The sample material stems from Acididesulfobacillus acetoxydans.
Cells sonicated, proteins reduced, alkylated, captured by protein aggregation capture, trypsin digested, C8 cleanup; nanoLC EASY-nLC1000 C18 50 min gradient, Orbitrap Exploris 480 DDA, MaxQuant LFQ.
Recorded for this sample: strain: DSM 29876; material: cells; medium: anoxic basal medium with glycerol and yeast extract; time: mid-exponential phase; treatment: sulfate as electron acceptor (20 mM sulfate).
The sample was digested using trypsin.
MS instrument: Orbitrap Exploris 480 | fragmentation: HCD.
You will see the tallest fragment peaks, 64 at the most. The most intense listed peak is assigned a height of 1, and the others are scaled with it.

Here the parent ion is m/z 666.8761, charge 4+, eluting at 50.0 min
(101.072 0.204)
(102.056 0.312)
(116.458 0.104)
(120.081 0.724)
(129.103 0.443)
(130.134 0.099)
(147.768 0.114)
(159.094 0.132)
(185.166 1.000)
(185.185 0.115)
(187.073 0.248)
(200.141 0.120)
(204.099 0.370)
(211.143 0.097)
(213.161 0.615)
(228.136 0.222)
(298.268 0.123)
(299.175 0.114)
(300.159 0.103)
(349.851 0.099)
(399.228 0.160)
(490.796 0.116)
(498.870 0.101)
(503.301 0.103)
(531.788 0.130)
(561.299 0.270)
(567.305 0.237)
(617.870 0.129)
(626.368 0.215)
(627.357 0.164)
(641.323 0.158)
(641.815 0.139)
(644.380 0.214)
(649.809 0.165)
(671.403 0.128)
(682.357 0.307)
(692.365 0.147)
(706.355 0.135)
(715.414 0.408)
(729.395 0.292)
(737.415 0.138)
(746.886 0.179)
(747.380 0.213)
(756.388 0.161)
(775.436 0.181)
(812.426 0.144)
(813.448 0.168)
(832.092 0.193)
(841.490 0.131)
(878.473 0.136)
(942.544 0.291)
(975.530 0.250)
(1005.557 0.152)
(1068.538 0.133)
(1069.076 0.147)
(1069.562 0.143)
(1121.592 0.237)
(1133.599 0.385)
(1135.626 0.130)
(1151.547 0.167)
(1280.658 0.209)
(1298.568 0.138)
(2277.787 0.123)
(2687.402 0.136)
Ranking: {"VLADLAVHDAGAFTELVNLAKAQINA": "90%"}
Modifications: none
Molecular formula: C119H194N32O37
Precursor error: +17.6 ppm
Share of listed intensity explained: 54%
Bond coverage: 11 of 25
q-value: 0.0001
Organism: Acididesulfobacillus acetoxydans
Measured neutral mass: 2663.475 Da
Order taken from the database: V1-L2, A3-D4, L5-A10, T14-L16, N18-L19, K21-I24, N25-A26
Annotated peaks:
101.07,imm. Q
102.06,imm. E
120.08,imm. F
185.17,a2
187.07,y2-NH3
200.14,int(AK)
204.10,y2
213.16,b2
228.14,int(NL)
299.18,y3-H2O
300.16,y3-NH3
399.23,b4
531.79,b11++
567.31,b12++
627.36,y6-NH3
644.38,y6
682.36,b14-H2O++
715.41,y7
746.89,b15-H2O++
812.43,b16++
942.54,y9
975.53,b19++
1005.56,b10
1133.60,b12
1280.66,b13